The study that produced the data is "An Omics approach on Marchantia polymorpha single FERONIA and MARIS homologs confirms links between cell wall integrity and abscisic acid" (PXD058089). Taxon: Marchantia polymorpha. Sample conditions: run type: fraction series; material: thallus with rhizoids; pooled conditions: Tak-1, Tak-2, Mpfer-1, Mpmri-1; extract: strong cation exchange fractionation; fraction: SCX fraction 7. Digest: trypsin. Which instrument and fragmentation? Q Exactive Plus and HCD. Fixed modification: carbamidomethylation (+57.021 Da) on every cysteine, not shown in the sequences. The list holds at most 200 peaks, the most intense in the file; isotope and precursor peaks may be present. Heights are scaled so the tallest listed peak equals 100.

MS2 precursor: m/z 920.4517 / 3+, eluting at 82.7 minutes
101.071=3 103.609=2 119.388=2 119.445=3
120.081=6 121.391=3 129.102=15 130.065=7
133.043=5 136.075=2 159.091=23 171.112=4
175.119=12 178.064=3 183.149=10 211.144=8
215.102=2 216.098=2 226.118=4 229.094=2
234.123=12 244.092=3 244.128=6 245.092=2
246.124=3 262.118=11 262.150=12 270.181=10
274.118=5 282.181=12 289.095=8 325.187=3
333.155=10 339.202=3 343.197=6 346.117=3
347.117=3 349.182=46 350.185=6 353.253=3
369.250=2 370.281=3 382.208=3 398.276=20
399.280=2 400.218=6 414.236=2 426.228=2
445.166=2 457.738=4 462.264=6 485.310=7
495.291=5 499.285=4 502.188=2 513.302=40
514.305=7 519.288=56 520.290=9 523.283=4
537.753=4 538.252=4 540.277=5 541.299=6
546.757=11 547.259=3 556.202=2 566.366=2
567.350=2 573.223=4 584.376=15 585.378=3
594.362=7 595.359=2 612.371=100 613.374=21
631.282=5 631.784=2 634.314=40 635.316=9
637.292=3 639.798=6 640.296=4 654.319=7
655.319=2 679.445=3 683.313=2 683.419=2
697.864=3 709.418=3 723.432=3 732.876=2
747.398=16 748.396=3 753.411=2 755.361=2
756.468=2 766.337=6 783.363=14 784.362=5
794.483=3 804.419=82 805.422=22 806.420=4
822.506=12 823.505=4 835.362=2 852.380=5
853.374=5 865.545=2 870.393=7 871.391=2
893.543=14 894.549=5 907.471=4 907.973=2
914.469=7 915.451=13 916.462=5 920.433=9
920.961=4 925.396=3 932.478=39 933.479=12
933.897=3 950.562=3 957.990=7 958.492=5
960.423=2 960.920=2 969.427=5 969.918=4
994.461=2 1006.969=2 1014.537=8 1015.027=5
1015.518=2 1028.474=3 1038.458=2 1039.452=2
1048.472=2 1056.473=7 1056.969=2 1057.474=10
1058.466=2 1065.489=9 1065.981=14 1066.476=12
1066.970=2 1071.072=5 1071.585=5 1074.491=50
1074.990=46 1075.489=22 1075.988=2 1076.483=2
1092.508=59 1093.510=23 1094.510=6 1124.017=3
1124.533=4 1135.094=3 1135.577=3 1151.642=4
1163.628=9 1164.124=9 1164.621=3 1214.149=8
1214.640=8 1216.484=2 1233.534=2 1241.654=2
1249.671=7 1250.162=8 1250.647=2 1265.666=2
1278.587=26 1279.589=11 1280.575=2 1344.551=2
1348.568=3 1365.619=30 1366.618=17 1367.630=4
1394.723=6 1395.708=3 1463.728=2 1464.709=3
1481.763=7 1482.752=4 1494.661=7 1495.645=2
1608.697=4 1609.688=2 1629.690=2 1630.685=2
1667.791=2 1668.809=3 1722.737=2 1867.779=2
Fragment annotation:
- b6, 612.37
- y8, 804.42
- y10, 1092.51
- y5, 519.29
- y20^2, 1074.49
- y20^2 isotope, 1074.99
- y3, 349.18
- y6, 634.31
- b5, 513.30
- y9, 932.48
- y12, 1365.62
- y11, 1278.59
- imm W, 159.09
- y10 isotope, 1093.51
- y8 isotope, 805.42
- y20^2 2nd isotope, 1075.49
- b6 isotope, 613.37
- internal KGLV, 398.28
- y12 isotope, 1366.62
- y7, 747.40
- a6, 584.38
- b9, 893.54
- y20-NH3^2, 1065.98
- y9-NH3, 915.45
- y9 isotope, 933.48
- y20-NH3^2 isotope, 1066.48
- y2, 262.15
- y1, 175.12
- internal PLA, 282.18
- b8, 822.51
- y11 isotope, 1279.59
- y10^2, 546.76
- internal PL-CO, 183.15
- internal GLV, 270.18
- y6 isotope, 635.32
- y5 isotope, 520.29
- y20-H2O^2, 1065.49
- internal PL, 211.14
- internal CQ, 289.10
- a5, 485.31
- b6-H2O, 594.36
- b15, 1481.76
- b5 isotope, 514.31
- y9-H2O, 914.47
- y13, 1494.66
- y11^2, 639.80
- y4, 462.26
- y10 2nd isotope, 1094.51
- b14, 1394.72
- b3, 343.20
- y3 isotope, 350.19
- b4, 400.22
- internal DK, 244.13
- imm C(cam), 133.04
- b9 isotope, 894.55
- internal PLAGSN, 540.28
- internal SW, 274.12
- y18^2, 969.43
- y9-NH3 isotope, 916.46
- y11-NH3^2, 631.28
- b5-H2O, 495.29
- y10-H2O^2 isotope, 538.25
- y10-H2O^2, 537.75
- y12 2nd isotope, 1367.63
- y14, 1608.70
- b12, 1151.64
- y9-H2O^2, 457.74
- y11^2 isotope, 640.30
- b8 isotope, 823.51
- y8 2nd isotope, 806.42
- internal GL, 171.11
- y7 isotope, 748.40
- internal PLAG, 339.20
- internal WC, 347.12
- internal SW-CO, 246.12
- y10^2 isotope, 547.26
- y21^2, 1124.02
- imm Q, 101.07
- internal CQG, 346.12
- b4-H2O, 382.21
- y17^2, 933.90
- b3-H2O, 325.19
- a6 isotope, 585.38
- internal NE, 244.09
- y17-NH3^2, 925.40
- b7, 709.42
- b14^2, 697.86
- b10, 950.56
- internal NN, 229.09
- y20-NH3^2 2nd isotope, 1066.97
- b19^2, 1006.97
- y18-H2O^2 isotope, 960.92
- y11-NH3^2 isotope, 631.78
- internal AGS, 216.10
- b2, 215.10
- internal KGLV isotope, 399.28
- internal SNNE, 445.17
- y14 isotope, 1609.69
- internal DKGL, 414.24
- y20^2 3rd isotope, 1075.99
- y15, 1722.74
- y18-H2O^2, 960.42
- y12^2, 683.31
- a9, 865.55
Matches:
1) VDKGLVPLAGSNNESWCQGLDGLSSR | 99%
Precursor error: -0.4 ppm
Explained intensity: 76%
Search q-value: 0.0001
Organism: Marchantia polymorpha
Neutral mass: 2758.333 Da